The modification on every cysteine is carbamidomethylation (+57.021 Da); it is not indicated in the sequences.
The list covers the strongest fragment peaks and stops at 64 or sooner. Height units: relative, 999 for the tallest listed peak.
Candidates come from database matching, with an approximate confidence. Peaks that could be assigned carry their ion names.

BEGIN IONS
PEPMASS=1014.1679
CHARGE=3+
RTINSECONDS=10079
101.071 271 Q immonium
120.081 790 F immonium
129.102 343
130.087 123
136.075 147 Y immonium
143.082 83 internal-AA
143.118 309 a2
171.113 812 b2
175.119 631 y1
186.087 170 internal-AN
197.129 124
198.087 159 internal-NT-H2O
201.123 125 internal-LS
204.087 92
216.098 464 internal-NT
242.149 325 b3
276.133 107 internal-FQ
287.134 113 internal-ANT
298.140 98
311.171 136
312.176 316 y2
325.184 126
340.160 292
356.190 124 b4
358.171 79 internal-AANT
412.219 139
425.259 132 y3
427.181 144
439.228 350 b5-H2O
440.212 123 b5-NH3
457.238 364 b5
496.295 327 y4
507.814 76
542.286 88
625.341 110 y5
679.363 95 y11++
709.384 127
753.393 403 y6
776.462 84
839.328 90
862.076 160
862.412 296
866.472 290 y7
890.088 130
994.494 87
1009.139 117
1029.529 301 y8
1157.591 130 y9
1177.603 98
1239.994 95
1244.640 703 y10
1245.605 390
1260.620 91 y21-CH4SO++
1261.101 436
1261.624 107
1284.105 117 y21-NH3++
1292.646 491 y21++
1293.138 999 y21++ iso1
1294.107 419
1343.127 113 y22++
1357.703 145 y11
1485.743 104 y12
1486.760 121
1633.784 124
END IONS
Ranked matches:
- VAANTPSM[+15.9949]YSQELFQLSQYLQEALHR, probability 99%
PTMs: oxidation on M8 | Molecular formula: C134H206N36O43S | Monoisotopic mass: 3039.4760 Da | Error: +1.9 ppm | Explained intensity: 69% | Organism: Homo sapiens | Measured neutral mass: 3039.482 Da | Stretches of unproven order: V1-A2, P6-F14

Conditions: This one is from Homo sapiens. Proteins were proteolysed with trypsin. Fragmentation method: HCD.